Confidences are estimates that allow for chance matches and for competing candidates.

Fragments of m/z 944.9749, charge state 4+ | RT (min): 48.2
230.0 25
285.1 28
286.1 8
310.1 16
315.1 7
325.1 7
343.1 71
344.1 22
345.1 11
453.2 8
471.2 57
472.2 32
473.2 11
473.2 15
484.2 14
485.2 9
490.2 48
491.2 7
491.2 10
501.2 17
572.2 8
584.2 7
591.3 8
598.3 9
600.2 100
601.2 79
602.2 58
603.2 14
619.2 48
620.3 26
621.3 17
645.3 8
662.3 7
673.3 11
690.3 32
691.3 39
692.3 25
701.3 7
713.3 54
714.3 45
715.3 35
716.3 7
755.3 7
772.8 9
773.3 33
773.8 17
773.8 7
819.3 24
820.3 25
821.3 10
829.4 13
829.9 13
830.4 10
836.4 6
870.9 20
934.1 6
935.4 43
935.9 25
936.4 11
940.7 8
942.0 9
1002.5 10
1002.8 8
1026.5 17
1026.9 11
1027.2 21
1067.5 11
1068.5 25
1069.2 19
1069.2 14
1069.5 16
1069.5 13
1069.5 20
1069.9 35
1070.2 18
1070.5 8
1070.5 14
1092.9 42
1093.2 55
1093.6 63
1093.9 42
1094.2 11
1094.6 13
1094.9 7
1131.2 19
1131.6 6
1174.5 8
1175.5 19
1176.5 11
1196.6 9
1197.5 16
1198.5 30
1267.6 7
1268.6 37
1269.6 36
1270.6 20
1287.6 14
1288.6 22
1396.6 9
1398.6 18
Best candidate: SDANLAEADIIVVNGHEIKC(+57.02)IMATRNPEDLPWGK (prob. 90%)
Modifications: carbamidomethylation on C20 | Monoisotopic mass: 3775.8662 Da | Precursor error: +1.1 ppm | Explained intensity: 15% | Backbone bonds with an ion: 7 of 33 | Protein match: Glyceraldehyde-3-phosphate dehydrogenase (gapC, Q43311) | Precursor neutral mass: 3775.870 Da | Stretches of unproven order: S1-L5, D9-M22, A23-N26, P27-D29, L30-K34
Ion assignments: 600.2 -> y5+; 471.2 -> y8++; 1093.2 -> y29+++; 1069.5 -> y28+++; 501.2 -> b5+; 1026.5 -> y27+++; 1197.5 -> b22++; 484.2 -> b5-NH3+; 940.7 -> precursor-H2O++++; 1002.8 -> y26+++; 572.2 -> b6+; 701.3 -> b7+

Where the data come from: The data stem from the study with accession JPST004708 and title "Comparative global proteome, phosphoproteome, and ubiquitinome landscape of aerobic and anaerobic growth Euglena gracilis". Taxon: Euglena gracilis. Euglena gracilis cells were grown aerobically in nitrogen-free medium and then shifted to sealed, dark, non-shaken anaerobic incubation for 2 days, to study metabolic adaptation to anoxia. Global proteome, phosphoproteome and ubiquitome were profiled with three biological replicates per condition; these runs are the ubiquitinome (K-GG enriched) set. The sample: strain: NIES-48; material: cells; treatment: aerobic; medium: nitrogen-free modified Cramer-Myers medium pH 3.5; extract: K-epsilon-GG ubiquitin remnant peptide enrichment; method: timsTOF HT, 60 min gradient, DDA. Proteins were cut into peptides with trypsin. Expect fragment mass errors of up to 0.5 m/z.